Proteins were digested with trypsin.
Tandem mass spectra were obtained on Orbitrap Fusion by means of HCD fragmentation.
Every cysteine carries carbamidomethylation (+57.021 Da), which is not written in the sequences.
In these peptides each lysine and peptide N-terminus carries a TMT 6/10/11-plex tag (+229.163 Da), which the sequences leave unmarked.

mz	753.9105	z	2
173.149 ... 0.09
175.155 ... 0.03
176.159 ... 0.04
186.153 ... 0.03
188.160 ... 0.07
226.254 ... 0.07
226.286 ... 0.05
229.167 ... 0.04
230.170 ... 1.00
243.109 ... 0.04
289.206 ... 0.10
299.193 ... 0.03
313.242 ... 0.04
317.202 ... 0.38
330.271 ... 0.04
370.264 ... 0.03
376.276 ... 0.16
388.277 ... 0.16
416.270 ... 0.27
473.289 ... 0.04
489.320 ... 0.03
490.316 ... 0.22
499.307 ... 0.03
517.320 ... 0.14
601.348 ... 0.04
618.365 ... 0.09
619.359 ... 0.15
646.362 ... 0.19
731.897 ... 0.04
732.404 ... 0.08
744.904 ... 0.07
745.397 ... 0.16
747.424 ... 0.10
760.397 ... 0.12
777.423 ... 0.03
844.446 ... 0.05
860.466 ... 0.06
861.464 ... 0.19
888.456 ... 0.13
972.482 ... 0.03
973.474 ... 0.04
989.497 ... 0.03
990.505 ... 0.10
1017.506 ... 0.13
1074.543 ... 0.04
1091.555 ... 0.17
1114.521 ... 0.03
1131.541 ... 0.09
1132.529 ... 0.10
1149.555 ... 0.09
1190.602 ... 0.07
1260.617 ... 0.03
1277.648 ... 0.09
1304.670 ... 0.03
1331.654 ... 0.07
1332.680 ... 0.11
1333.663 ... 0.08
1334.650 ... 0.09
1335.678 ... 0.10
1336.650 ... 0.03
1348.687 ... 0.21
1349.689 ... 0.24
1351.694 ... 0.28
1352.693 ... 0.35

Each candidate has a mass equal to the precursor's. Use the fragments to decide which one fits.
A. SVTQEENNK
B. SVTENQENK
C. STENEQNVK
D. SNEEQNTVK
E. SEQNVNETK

B, i.e. SVTENQENK. Count of matched b and y ions: 10 for A, 16 for B, 4 for C, 4 for D and 4 for E.

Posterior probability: 99%
Fragment matches:
tag ion 230.170
int. NQ 243.109
a(1) 289.206
b(1) 317.202
y(1) 376.276
a(2) 388.277
b(2) 416.270
y(2)-NH3 473.289
a(3) 489.320
y(2) 490.316
b(3)-H2O 499.307
b(3) 517.320
y(3)-H2O 601.348
a(4) 618.365
y(3) 619.359
b(4) 646.362
a(5) 732.404
p-H2O(2+) 744.904
p-NH3(2+) 745.397
y(4) 747.424
b(5) 760.397
y(5)-NH3 844.446
a(6) 860.466
y(5) 861.464
b(6) 888.456
y(6)-H2O 972.482
y(6)-NH3 973.474
y(6) 990.505
b(7) 1017.506
y(7)-NH3 1074.543
y(7) 1091.555
b(8)-NH3 1114.521
b(8) 1131.541
y(8) 1190.602